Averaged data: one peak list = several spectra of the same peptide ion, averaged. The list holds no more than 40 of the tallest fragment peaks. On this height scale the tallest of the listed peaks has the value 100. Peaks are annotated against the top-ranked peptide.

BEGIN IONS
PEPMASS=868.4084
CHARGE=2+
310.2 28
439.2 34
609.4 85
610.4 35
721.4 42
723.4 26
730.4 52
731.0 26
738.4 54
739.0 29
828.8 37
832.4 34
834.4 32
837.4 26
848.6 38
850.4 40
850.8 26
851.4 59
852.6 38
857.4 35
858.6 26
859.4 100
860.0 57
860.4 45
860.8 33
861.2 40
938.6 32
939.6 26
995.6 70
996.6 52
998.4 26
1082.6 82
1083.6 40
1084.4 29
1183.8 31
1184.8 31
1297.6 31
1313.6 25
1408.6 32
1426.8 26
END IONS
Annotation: 310.2 -> y2+, 439.2 -> y3+, 609.4 -> y5+, 738.4 -> y6+, 851.4 -> y7+, 938.6 -> y8+, 995.6 -> y9+, 1082.6 -> y10+, 1183.8 -> y11+, 730.4 -> y13++, 998.4 -> b9+, 1297.6 -> b12+, 1426.8 -> b13+, 723.4 -> b6-H2O+, 721.4 -> y6-NH3+ or y13-H2O++, 859.4 -> parent-H2O++, 610.4 -> y5+ isotope, 852.6 -> y7+ isotope, 996.6 -> y9+ isotope, 1083.6 -> y10+ isotope
Candidates: {"YLM(+15.99)ETSGSLEGLEYK": "confident"}
Formula: C76H118N16O28S
Explained intensity: 59%

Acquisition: The origin of the sample is Danio rerio. Fragmentation type: CID. MS2 resolution: low (0.5 m/z tolerance).